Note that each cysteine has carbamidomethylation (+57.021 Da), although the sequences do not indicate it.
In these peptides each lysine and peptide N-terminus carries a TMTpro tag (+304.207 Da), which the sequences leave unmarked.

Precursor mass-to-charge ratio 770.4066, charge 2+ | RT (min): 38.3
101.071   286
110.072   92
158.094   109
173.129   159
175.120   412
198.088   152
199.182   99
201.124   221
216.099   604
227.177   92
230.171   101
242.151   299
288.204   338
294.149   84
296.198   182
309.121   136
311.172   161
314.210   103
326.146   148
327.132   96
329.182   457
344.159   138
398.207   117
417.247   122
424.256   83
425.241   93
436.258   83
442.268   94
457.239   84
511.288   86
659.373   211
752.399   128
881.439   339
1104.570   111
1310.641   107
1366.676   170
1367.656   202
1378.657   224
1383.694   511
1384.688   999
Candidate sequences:
* MSTQELEELR | secure, 99%
Modified residues: only the fixed ones
Elemental formula: C58[13C]7H111N15[15N]2O23S
Monoisotopic mass: 1538.7935 Da
Protein: Gamma-tubulin complex component 2 (Tubgcp2, Q921G8)
Protein's organism: Mus musculus
Measured neutral mass: 1538.799 Da
Annotated peaks:
101.071 → Q immonium
158.094 → y1-17
175.120 → y1
288.204 → y2
417.247 → y3
436.258 → b1
659.373 → y5
752.399 → b4
881.439 → b5

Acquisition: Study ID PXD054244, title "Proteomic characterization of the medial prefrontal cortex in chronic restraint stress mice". Sample species: Mus musculus. Sample details: material: medial prefrontal cortex. Cleavage enzyme: trypsin. Tandem mass spectra were obtained on Orbitrap Fusion Lumos.